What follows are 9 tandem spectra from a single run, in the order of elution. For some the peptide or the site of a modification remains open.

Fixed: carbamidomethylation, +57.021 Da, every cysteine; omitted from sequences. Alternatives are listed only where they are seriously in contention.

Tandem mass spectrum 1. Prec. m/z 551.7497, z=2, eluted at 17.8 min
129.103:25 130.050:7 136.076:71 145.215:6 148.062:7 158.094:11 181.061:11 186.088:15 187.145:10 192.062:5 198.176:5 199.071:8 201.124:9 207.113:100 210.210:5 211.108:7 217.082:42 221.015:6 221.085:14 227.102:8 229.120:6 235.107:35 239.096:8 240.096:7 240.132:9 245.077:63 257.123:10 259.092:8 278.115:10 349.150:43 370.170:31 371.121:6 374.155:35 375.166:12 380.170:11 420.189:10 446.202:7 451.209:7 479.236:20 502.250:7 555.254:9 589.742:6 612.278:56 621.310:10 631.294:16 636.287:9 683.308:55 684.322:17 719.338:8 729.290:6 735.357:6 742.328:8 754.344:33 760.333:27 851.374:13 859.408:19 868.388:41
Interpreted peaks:
| m/z | ion |
|---|---|
| 136.076 | imm(Y) |
| 158.094 | internal NA-CO |
| 186.088 | internal NA |
| 207.113 | a2 |
| 235.107 | b2 |
| 257.123 | internal NAA |
| 278.115 | internal YN |
| 349.150 | b3 |
| 370.170 | y3 |
| 380.170 | internal GGQH |
| 420.189 | b4 |
| 555.254 | y5 |
| 612.278 | y6 |
| 683.308 | y7 |
| 754.344 | y8 |
| 851.374 | y9-NH3 |
| 868.388 | y9 |
Best match: AYNAAGGQHVD - 99%
Molecular formula: C46H67N15O17
Error: +0.8 ppm
Bond coverage: 6 of 10
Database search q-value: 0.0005
Termini: one end was not made by the enzyme
Stretches of unproven order: A1-Y2, G7-Q8, H9-D11

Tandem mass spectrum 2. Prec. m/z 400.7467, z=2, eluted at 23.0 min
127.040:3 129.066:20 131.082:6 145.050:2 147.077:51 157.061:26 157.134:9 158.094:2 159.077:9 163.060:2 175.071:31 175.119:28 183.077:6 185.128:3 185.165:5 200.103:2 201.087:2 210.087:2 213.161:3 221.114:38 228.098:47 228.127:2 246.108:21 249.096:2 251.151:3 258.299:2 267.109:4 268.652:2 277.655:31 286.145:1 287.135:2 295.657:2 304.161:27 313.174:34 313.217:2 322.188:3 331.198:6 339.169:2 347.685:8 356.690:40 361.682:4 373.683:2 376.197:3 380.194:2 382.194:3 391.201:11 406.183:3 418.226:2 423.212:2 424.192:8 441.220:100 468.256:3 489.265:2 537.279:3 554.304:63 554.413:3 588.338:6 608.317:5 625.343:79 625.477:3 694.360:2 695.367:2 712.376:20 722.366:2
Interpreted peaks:
| m/z | ion |
|---|---|
| 185.165 | a2 |
| 213.161 | b2 |
| 331.198 | y3 |
| 418.226 | y4 |
| 489.265 | y5 |
| 588.338 | y6 |
Best match: IVVASPSK - 50%

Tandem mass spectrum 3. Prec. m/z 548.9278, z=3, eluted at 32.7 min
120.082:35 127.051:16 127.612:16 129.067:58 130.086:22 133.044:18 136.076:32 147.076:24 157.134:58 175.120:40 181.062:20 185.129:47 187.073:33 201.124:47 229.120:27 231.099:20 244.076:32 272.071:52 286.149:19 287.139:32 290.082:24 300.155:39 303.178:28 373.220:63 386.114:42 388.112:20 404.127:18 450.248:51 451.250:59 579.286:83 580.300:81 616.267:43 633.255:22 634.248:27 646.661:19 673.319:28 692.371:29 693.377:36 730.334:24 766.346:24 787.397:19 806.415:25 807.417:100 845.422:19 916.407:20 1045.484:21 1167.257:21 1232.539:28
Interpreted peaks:
| m/z | ion |
|---|---|
| 136.076 | imm(Y) |
| 157.134 | a2 |
| 175.120 | y1 |
| 185.129 | b2 |
| 300.155 | b3 |
| 373.220 | y3 |
| 616.267 | y10²⁺ |
| 730.334 | y12²⁺ |
| 787.397 | y6 |
| 1045.484 | y8 |
Best match: IADLGEEEYNHPTR as its M+1 isotope - 99%
Molecular formula: C70H106N20O26
Bond coverage: 7 of 13
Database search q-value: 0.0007
Stretches of unproven order: I1-A2, G5-E6, Y9-H11, P12-T13

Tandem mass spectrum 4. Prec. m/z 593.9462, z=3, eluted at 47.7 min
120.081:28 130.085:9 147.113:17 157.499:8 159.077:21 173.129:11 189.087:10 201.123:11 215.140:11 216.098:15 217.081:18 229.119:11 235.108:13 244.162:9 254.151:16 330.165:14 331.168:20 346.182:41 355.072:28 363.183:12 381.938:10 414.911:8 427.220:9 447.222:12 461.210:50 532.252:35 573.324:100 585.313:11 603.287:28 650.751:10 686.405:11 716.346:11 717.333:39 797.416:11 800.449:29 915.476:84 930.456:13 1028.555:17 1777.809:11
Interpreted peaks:
| m/z | ion |
|---|---|
| 120.081 | imm(F) |
| 189.087 | a2 |
| 217.081 | b2 |
| 346.182 | y4 |
| 461.210 | y5 |
| 532.252 | y6 |
| 603.287 | y7 |
| 717.333 | y8 |
| 930.456 | y10 |
Best match: TDSGFAGLTNVNAAN(deam)GGGR - 90%
Molecular formula: C72H114N24O29
Error: -0.9 ppm
Bond coverage: 7 of 18
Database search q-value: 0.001
Stretches of unproven order: T1-D2, S3-T9, N10-V11, G16-R19

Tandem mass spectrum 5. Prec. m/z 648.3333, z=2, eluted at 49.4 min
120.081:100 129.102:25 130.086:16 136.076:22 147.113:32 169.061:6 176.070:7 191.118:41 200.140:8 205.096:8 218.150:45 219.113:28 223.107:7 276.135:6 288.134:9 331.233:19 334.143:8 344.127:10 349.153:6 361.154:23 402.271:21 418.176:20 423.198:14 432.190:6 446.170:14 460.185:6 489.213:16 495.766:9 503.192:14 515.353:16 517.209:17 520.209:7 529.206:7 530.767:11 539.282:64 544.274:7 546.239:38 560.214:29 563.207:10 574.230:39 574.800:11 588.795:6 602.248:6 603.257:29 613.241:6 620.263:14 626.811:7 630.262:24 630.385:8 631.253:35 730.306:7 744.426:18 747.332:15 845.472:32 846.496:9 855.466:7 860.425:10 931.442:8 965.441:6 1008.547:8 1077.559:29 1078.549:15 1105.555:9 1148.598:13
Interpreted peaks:
| m/z | ion |
|---|---|
| 120.081 | imm(F) |
| 129.102 | y1-H2O |
| 130.086 | y1-NH3 |
| 136.076 | imm(Y) |
| 147.113 | y1 |
| 191.118 | a2 |
| 200.140 | y2-H2O |
| 218.150 | y2 |
| 219.113 | b2 |
| 288.134 | b3 |
| 331.233 | y3 |
| 402.271 | y4 |
| 495.766 | y9-H2O²⁺ |
| 515.353 | y5 |
| 530.767 | y10-NH3²⁺ |
| 539.282 | y10²⁺ |
| 574.800 | y11²⁺ |
| 630.385 | y6 |
| 744.426 | y7 |
| 845.472 | y8 |
| 965.441 | b9 |
| 1077.559 | y10 |
| 1148.598 | y11 |
Best match: FAS(-h2o)YTNDIALAK - 90%
Molecular formula: C60H90N14O18
Error: -2.9 ppm
Bond coverage: 11 of 11
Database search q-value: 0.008
Stretches of unproven order: none

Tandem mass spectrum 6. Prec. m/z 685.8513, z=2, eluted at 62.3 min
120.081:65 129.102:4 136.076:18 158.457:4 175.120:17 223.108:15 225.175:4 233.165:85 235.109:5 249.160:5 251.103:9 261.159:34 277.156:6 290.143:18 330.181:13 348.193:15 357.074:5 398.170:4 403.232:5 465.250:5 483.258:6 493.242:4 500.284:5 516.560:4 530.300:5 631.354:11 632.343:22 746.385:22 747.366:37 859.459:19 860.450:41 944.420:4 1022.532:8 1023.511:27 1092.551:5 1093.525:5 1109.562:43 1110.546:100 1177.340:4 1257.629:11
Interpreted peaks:
| m/z | ion |
|---|---|
| 120.081 | imm(F) |
| 136.076 | imm(Y) |
| 175.120 | y1 |
| 223.108 | internal SY-CO |
| 233.165 | a2 |
| 235.109 | internal FS |
| 249.160 | internal YL-CO |
| 251.103 | internal SY |
| 261.159 | b2 |
| 277.156 | internal YL |
| 290.143 | y2 |
| 330.181 | b3-H2O |
| 348.193 | b3 |
| 398.170 | internal FSY |
| 403.232 | y3 |
| 493.242 | b4-H2O |
| 632.343 | y5 |
| 747.366 | y6 |
| 860.450 | y7 |
| 1023.511 | y8 |
| 1093.525 | y9-NH3 |
| 1110.546 | y9 |
Best match: LFSYLDTQLN(deam)R - 99%
Molecular formula: C62H95N15O20
Error: +0.2 ppm
Bond coverage: 8 of 10
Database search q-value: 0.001
Stretches of unproven order: L1-F2, T7-Q8

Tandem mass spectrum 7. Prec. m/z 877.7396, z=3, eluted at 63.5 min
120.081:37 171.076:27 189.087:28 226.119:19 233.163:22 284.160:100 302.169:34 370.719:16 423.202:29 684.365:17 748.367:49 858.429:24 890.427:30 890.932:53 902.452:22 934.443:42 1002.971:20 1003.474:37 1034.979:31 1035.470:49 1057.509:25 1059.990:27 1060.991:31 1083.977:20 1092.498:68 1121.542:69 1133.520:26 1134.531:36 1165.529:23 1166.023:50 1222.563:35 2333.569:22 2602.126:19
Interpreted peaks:
| m/z | ion |
|---|---|
| 120.081 | imm(F) |
| 171.076 | b2-H2O |
| 189.087 | b2 |
| 226.119 | internal PQ |
| 284.160 | b3-H2O |
| 302.169 | b3 |
| 423.202 | y3 |
| 684.365 | y6-CH4SO |
| 748.367 | y6 |
| 858.429 | y14-CH4SO²⁺ |
| 890.427 | y14²⁺ |
| 890.932 | y14²⁺ isotope |
| 1002.971 | y17-CH4SO²⁺ |
| 1003.474 | y17-CH4SO²⁺ isotope |
| 1034.979 | y17²⁺ |
| 1121.542 | y9 |
| 1165.529 | y19²⁺ |
| 1166.023 | y19²⁺ isotope |
Best match: STLFNSDSPQSW(diox)KPFEPIDTM(ox)R - 35%

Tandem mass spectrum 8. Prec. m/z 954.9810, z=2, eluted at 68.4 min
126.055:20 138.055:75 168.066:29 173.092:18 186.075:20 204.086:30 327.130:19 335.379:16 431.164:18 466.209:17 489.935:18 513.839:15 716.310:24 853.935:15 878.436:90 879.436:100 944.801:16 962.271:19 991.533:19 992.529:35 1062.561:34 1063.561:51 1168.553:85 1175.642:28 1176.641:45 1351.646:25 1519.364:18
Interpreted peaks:
| m/z | ion |
|---|---|
| 173.092 | b2 |
| 327.130 | internal PDN |
| 878.436 | y8 |
| 879.436 | y8 isotope |
| 1062.561 | y10 |
| 1063.561 | y10 isotope |
| 1175.642 | y11 |
| 1176.641 | y11 isotope |
Best match: TAAPDNYLALPEASFTAR as its M+1 isotope - 90%
Molecular formula: C85H130N22O28
Bond coverage: 4 of 17
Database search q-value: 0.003
Stretches of unproven order: T1-A2, A3-Y7, A9-L10, P11-R18

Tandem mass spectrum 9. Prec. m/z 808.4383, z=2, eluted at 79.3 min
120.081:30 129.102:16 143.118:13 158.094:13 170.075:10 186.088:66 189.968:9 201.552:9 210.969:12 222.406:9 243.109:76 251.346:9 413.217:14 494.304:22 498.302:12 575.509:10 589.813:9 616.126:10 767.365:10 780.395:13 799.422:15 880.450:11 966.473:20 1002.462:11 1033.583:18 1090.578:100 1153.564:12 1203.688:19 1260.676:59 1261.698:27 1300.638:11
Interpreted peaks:
| m/z | ion |
|---|---|
| 120.081 | imm(F) |
| 129.102 | y1-H2O |
| 158.094 | a2 |
| 186.088 | b2 |
| 243.109 | b3 |
| 413.217 | b5 |
| 494.304 | y4 |
| 799.422 | prec-H2O²⁺ |
| 1090.578 | y10 |
| 1260.676 | y12 |
Best match: NAGIGIGPDDLVSFIK - 90%
Molecular formula: C73H118N18O23
Error: +0.2 ppm
Bond coverage: 6 of 15
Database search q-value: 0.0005
Termini: one end was not made by the enzyme
Stretches of unproven order: N1-A2, G7-V12, S13-K16

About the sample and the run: Species listed for the study: Lathyrus oleraceus and Aspergillus oryzae RIB40. Recorded for this sample: material: aqueous extract of colonized pea; time: 7 days; medium: whole yellow pea (solid-state fermentation). Protease for the digest: trypsin. Instrument used: Orbitrap Exploris 480.